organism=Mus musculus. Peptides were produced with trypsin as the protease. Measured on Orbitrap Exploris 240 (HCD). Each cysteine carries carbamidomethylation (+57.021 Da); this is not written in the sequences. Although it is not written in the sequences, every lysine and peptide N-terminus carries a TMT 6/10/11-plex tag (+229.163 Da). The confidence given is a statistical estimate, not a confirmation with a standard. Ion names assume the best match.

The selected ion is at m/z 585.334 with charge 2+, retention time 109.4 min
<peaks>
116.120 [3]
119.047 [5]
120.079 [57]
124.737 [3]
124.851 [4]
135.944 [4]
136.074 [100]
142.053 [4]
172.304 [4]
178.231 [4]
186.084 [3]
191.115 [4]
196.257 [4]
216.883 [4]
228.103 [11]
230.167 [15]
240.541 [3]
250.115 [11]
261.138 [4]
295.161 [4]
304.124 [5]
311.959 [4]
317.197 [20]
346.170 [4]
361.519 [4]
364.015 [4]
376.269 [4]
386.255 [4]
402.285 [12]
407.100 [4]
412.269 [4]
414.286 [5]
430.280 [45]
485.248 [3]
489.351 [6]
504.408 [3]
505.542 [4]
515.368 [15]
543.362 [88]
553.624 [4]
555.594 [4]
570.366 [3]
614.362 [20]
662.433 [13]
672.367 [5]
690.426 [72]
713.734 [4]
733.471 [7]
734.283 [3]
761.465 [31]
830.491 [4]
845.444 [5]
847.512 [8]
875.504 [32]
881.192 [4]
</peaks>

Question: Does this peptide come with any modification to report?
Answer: No, nothing to report.

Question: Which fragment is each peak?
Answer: y2 = 295.161 | b1 = 317.197 | b2 = 430.280 | b3 = 543.362 | b4 = 690.426 | b5 = 761.465 | b6 = 875.504 | b2-18 = 412.269 | a2 = 402.285 | a3 = 515.368 | a4 = 662.433 | a5 = 733.471 | a6 = 847.512 | int. AN = 186.084 | F immonium = 120.079 | Y immonium = 136.074 | cleaved tag = 230.167

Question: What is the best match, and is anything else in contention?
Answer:
1) SIIFANYI, probability 95%

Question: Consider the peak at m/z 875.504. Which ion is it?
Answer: m/z 875.504 is labelled b6, which refers to the first 6 residues (SIIFAN), charge 1+.

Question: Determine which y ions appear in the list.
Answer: y2.